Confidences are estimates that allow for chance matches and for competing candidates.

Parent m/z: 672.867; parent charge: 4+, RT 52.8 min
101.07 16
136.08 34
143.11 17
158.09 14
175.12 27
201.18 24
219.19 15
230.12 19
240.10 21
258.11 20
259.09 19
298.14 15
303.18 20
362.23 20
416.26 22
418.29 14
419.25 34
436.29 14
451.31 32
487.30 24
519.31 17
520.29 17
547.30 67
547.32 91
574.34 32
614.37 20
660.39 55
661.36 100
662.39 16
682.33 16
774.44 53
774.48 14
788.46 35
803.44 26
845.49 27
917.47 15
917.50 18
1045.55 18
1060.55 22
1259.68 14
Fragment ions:
m/z 175.12: y1 +R
m/z 303.18: y3 +AG
m/z 416.26: y4 +I
m/z 487.30: y5 +A
m/z 574.34: y6 +S
m/z 661.36: y7 +S
m/z 774.44: y8 +L
m/z 845.49: y9 +A
m/z 362.23: b1 +[+304.2054]-G
m/z 419.25: b2 +G
m/z 547.32: b3 +Q
m/z 660.39: b4 +L
m/z 788.46: b5 +Q
m/z 917.50: b6 +E
m/z 1045.55: b7 +Q
m/z 1259.68: b9 +LT
m/z 158.09: y1-17
m/z 230.12: internal TQ
Candidate: [+304.2054]-GGQLQEQLTQQLSQALSSAIAGR
Est. probability: 0.99
Other candidates: n/a
Modified residues: an iTRAQ 8-plex tag on the N-terminus | Calculated monoisotopic mass: 2687.4509 Da | Intensity explained: 57% | Bonds covered: 16 of 22 | Protein match: Enhancer of mRNA-decapping protein 4 (EDC4, A0ABI7W8D3) | Protein positions: 1058-1080 | Organism: Felis catus | Order taken from the database: L8-T9, Q10-Q14, A21-G22

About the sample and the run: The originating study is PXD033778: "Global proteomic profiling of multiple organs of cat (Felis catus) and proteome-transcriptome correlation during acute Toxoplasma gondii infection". The biological source of the sample is Felis catus. Sample conditions: time: 7 days post-infection. The proteins underwent trypsin digestion. Note that the instrument was TripleTOF 5600.